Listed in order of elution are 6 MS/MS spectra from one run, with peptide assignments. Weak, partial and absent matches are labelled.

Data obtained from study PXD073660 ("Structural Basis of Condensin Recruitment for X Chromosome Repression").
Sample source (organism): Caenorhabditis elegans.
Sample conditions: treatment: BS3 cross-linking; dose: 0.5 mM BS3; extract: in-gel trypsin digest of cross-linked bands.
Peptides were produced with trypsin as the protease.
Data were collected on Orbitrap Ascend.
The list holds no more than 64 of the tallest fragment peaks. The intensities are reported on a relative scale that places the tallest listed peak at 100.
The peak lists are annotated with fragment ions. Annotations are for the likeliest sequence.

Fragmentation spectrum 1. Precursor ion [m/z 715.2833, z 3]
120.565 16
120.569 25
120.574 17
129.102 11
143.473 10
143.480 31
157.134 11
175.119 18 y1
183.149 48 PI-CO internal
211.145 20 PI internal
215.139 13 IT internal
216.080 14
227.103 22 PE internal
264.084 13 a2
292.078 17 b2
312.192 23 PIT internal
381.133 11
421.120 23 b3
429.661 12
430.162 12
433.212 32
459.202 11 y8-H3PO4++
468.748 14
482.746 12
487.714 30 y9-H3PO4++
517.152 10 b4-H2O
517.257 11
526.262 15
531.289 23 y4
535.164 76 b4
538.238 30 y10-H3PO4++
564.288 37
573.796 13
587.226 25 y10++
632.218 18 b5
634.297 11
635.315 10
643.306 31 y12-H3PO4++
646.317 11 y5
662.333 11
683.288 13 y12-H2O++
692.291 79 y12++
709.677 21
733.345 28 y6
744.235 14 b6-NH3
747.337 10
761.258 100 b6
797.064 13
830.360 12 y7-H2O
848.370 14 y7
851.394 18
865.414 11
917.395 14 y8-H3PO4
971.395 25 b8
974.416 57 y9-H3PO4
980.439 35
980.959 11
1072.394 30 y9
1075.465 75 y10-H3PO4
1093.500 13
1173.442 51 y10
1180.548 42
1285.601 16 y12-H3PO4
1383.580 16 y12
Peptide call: C(+57.02)MENPEPITGS(+79.97)DSDENLR (98%)
Mods: carbamidomethylation on C1 and phosphorylation on S11; Elemental formula: C81H131N24O38PS2; Bond coverage: 12 of 17; Order taken from the database: C1-M2, P7-I8, G10-S11, E15-L17

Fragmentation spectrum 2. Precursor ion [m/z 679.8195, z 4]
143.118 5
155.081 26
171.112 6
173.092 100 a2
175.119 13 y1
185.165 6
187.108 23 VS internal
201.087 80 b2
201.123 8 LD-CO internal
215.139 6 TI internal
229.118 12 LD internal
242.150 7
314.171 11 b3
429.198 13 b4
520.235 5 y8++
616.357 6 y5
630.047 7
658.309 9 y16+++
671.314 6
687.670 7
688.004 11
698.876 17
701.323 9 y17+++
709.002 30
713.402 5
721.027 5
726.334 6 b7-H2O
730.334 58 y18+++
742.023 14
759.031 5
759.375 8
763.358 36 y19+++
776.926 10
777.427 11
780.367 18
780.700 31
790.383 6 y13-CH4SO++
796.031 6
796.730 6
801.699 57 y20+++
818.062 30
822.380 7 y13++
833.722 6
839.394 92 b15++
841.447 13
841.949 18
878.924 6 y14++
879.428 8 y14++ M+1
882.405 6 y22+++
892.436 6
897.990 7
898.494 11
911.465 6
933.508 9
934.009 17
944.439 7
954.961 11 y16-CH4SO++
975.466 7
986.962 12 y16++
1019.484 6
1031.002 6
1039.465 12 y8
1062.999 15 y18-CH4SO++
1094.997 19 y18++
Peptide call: AELDVSESELKDM(+15.99)TIMM(+31.99)EQGQKR (50%) / AELDVSESELKDM(+15.99)TIM(+31.99)MEQGQKR (30%) / AELDVSESELKDMTIM(+31.99)M(+15.99)EQGQKR (5%) / something else (15%)
The fragments leave the site open.

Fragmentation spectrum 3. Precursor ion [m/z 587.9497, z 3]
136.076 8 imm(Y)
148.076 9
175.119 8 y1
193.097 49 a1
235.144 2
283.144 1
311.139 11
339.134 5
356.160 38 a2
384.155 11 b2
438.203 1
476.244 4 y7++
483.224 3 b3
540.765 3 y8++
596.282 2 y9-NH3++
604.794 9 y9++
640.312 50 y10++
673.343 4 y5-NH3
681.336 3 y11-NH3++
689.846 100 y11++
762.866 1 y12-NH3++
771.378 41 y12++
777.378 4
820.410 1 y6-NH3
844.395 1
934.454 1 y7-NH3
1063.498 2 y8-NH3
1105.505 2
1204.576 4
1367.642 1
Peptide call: (+57.02)-YYVAQENFPFRDR (85%) / something else (15%)
Mods: carbamidomethylation on the N-terminus; Elemental formula: C81H112N22O23; Bond coverage: 7 of 12; Order taken from the database: N7-D12

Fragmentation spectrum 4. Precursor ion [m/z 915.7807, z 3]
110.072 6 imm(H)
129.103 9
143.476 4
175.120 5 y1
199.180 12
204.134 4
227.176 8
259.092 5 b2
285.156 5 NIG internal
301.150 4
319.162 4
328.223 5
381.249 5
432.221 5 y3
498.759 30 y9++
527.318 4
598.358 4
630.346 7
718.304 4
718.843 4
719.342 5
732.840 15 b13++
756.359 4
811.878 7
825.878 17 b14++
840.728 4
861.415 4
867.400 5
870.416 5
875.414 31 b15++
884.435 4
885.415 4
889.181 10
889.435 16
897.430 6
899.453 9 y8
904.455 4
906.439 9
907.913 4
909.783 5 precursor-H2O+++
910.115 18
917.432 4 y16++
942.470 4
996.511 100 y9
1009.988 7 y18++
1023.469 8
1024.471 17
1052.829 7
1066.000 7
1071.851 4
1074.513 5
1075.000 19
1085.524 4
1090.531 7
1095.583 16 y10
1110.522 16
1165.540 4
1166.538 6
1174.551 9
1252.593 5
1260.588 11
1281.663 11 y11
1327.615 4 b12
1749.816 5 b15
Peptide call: EEIQNIGKNDN(+0.98)AHWVPPVVGDQER (45%) / EEIQNIGKN(+0.98)DNAHWVPPVVGDQER (40%) / something else (15%)
The fragments leave the site open.

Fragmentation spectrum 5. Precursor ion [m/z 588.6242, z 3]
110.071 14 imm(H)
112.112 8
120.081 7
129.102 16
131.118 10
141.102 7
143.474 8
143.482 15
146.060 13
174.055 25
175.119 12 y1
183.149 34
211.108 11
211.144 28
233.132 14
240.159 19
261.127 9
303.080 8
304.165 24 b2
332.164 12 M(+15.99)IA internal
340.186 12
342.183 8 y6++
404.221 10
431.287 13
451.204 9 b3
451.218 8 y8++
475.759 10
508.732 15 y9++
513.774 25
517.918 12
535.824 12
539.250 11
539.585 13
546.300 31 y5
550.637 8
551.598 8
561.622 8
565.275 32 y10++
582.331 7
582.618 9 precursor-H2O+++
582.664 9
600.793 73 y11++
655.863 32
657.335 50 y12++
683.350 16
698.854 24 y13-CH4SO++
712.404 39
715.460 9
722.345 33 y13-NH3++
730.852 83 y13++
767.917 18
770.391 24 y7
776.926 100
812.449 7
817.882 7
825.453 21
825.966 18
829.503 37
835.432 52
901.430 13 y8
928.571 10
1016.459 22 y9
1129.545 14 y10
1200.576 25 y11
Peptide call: LW(+3.99)M(+15.99)IALDMSHGINSR (90%)
Mods: oxidation to kynurenine on W2 and oxidation on M3; Elemental formula: C75H122N22O23S2; Bond coverage: 10 of 14; Order taken from the database: L1-W2, G11-S14

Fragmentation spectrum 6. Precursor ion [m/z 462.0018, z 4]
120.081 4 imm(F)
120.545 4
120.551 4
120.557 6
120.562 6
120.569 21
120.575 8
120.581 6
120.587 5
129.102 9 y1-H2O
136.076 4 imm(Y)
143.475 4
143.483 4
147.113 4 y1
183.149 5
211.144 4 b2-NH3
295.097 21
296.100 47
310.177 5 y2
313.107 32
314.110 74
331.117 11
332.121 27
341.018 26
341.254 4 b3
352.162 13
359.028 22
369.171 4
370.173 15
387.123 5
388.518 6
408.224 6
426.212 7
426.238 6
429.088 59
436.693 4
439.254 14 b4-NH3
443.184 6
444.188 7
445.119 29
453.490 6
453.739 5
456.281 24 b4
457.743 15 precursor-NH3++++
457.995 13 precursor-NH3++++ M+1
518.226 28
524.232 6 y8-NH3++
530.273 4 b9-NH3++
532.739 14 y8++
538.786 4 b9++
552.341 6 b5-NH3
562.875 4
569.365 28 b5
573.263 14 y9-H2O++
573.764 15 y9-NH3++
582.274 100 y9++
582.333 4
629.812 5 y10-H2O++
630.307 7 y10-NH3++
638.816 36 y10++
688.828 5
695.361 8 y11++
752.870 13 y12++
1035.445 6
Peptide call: KVIDLIVQELAQFYK plus a calcium ion in place of two protons (+37.947 Da), site not determined (90%)